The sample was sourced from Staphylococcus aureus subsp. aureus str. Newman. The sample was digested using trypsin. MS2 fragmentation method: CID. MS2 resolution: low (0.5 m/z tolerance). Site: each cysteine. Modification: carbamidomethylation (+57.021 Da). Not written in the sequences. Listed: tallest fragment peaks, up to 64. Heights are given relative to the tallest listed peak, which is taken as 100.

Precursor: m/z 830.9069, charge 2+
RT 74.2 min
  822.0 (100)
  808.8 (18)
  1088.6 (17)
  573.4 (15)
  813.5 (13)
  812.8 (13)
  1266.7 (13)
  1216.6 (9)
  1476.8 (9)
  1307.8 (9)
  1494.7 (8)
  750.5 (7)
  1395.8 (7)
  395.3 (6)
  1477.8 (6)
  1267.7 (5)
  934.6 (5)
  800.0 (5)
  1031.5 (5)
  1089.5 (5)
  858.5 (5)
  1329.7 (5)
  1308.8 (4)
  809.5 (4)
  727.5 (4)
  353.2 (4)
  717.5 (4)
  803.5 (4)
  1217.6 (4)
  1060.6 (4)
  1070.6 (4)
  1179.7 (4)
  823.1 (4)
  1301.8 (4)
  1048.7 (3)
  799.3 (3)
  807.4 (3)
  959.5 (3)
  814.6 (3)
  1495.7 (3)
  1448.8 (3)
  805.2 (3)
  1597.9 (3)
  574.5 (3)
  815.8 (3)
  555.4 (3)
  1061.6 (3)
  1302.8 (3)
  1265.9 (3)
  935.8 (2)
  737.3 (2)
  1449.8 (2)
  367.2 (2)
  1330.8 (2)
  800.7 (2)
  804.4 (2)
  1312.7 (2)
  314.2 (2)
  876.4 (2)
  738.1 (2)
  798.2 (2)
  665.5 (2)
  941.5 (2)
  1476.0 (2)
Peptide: R(+10)VESMNMTEQIFR(+10), 0.99
Mods: a heavy SILAC label on R1 and a heavy SILAC label on R13
Mass error: +1.0 ppm
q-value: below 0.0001
Organism: Staphylococcus aureus
Order not fixed by the main ion series: none
Assigned peaks: 314.2 [y(2)-H2O]; 367.2 [a(3)]; 395.3 [b(3)]; 555.4 [y(4)-H2O]; 573.4 [y(4)]; 574.5 [y(4) isotope]; 727.5 [b(6)]; 803.5 [y(6)]; 804.4 [y(6) isotope]; 822.0 [parent-H2O++]; 858.5 [b(7)]; 934.6 [y(7)]; 941.5 [b(8)-H2O]; 959.5 [b(8)]; 1031.5 [y(8)-NH3]; 1048.7 [y(8)]; 1070.6 [b(9)-H2O]; 1088.6 [b(9)]; 1089.5 [b(9) isotope]; 1179.7 [y(9)]; 1216.6 [b(10)]; 1217.6 [b(10) isotope]; 1266.7 [y(10)]; 1267.7 [y(10) isotope]; 1312.7 [b(11)-NH3]; 1329.7 [b(11)]; 1330.8 [b(11) isotope]; 1395.8 [y(11)]; 1448.8 [a(12)]; 1476.8 [b(12)]; 1494.7 [y(12)]; 1495.7 [y(12) isotope]